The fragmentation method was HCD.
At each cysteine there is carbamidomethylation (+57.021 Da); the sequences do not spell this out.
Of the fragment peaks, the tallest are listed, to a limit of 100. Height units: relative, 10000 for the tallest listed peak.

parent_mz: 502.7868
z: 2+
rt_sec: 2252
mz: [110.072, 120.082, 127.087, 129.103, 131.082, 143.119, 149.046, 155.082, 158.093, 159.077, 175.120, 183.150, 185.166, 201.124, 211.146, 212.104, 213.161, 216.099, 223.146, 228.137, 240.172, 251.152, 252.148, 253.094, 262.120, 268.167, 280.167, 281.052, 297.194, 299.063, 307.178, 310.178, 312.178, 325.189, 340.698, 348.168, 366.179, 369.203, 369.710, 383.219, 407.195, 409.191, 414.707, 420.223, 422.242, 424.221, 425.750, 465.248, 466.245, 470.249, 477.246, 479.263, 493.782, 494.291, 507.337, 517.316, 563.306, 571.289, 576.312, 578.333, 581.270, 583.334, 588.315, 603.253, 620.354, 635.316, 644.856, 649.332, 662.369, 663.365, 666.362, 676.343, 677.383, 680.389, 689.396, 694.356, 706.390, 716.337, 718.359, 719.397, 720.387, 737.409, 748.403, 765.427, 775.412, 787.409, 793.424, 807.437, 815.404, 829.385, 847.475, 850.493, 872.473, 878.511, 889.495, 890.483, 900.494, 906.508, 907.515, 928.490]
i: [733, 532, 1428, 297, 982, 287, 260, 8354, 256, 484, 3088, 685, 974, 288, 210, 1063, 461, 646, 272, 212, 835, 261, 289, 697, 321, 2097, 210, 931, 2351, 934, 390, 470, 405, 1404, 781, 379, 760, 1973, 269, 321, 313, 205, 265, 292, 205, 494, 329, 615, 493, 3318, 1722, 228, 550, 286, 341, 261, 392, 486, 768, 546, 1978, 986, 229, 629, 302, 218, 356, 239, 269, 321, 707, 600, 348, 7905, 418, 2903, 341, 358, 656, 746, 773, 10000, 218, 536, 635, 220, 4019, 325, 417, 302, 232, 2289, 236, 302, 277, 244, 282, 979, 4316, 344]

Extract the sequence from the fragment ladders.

Precursor: m/z 502.7868; charge: 2+; neutral mass: 1003.559 Da.

Starting from water plus a proton (19.018), the y series reads from the C-terminus:
y1 175.120: +156.102 = R
y2 312.178: +137.058 = H
y3 369.203: +57.025 = G
y4 470.249: +101.046 = T
y5 583.334: +113.085 = L/I
y6 680.389: +97.055 = P
y7 737.409: +57.020 = G
y8 850.493: +113.084 = L/I
y9 907.515: +57.022 = G
The gap from the last y ion to the whole peptide (MH+) is 97.05, which corresponds to P

With a proton (1.007) as the starting point, the b ladder from the N-terminus reads:
b2 155.082: +154.075 = a gap (could be G + P, in either order)
b3 268.167: +113.085 = L/I
b4 325.189: +57.022 = G
b5 422.242: +97.053 = P

The matched peptide reads PGLGPITGHR and has a calculated mass of 1003.556 Da. The masses do not tell L from I, so that choice is not read from the ladders.

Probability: 99%
Fragment assignments: 110.072: imm(H) | 127.087: a2 | 131.082: int TG-CO | 155.082: b2 | 158.093: y1-NH3 | 159.077: int TG | 175.120: y1 | 183.150: int PI-CO | 211.146: int PI | 228.137: int GLG | 240.172: a3 | 268.167: b3 | 297.194: a4 | 307.178: b4-H2O | 312.178: y2 | 325.189: b4 | 340.698: y6++ | 369.203: y3 | 422.242: b5 | 425.750: y8++ | 470.249: y4 | 493.782: prec-H2O++ | 517.316: b6-H2O | 583.334: y5 | 663.365: y6-NH3 | 680.389: y6 | 719.397: y7-H2O | 720.387: y7-NH3 | 737.409: y7 | 850.493: y8 | 890.483: y9-NH3 | 907.515: y9